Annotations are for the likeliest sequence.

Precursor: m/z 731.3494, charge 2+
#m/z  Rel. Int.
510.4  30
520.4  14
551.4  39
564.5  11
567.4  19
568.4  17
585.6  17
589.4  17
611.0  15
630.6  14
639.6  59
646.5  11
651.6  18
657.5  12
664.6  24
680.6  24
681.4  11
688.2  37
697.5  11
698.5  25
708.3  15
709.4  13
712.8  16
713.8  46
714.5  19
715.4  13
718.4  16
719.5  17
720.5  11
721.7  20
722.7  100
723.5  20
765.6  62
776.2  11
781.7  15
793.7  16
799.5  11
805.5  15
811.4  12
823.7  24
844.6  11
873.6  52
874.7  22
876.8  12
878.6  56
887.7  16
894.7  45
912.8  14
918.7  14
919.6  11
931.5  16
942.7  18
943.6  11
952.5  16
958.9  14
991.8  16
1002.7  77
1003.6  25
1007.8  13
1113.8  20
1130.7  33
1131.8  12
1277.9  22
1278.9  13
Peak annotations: 510.4 = y4+, 873.6 = y7+ +FTD, 1002.7 = y8+ +E, 1130.7 = y9+ +Q, 1277.9 = y10+ +F, 639.6 = y10++, 688.2 = y11++ +P, 589.4 = b5+, 952.5 = b8+ +FTD, 718.4 = b6-H2O+, 719.5 = b6-NH3+, 722.7 = prec-H2O++, 874.7 = y7+ M+1, 1003.6 = y8+ M+1, 1131.8 = y9+ M+1, 1278.9 = y10+ M+1
Top candidate: SPFQEFTDYLSK (secure)
Elemental formula: C68H96N14O22; Intensity explained: 38%; Backbone bonds with an ion: 6 of 11; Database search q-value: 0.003; Protein's organism: Selaginella moellendorffii; Precursor neutral mass: 1460.684 Da; Stretches of unproven order: F6-D8, Y9-K12

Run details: The sample comes from Selaginella moellendorffii. Sample conditions: run type: fraction series; material: green tissue; extract: native protein extract, size exclusion chromatography; fraction: SEC fraction 06. Proteins were cut into peptides with trypsin. Acquired on Orbitrap Fusion Lumos. The fragment scans are low resolution (about ±0.5 m/z).